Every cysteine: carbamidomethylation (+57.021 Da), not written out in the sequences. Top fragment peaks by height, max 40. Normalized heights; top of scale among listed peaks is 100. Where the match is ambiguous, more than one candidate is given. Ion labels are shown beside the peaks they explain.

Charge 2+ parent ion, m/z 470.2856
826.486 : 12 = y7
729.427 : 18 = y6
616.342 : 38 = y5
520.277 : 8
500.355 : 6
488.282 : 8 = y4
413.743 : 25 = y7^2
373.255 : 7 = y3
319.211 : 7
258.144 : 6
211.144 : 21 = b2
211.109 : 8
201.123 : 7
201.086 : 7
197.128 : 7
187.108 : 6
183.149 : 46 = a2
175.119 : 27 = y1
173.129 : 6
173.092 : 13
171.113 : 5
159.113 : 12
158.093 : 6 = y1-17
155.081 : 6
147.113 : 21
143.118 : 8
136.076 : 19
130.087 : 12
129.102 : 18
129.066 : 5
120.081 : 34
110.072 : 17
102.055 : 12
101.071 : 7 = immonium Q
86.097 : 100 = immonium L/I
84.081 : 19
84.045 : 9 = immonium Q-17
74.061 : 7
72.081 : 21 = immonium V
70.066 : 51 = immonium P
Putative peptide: IPIQDVVR
Estimated probability: 99%
Formula: C42H74N12O12
Monoisotopic mass: 938.5549 Da
Precursor error: +1.8 ppm
Bonds covered: 6 of 7
Protein's organism: Caenorhabditis elegans
Precursor neutral mass: 938.557 Da

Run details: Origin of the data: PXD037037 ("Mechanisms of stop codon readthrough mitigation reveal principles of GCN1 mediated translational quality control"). Organisms in this study: Caenorhabditis elegans and Homo sapiens. The protease used was trypsin. MS/MS on Q Exactive HF, fragmentation by HCD.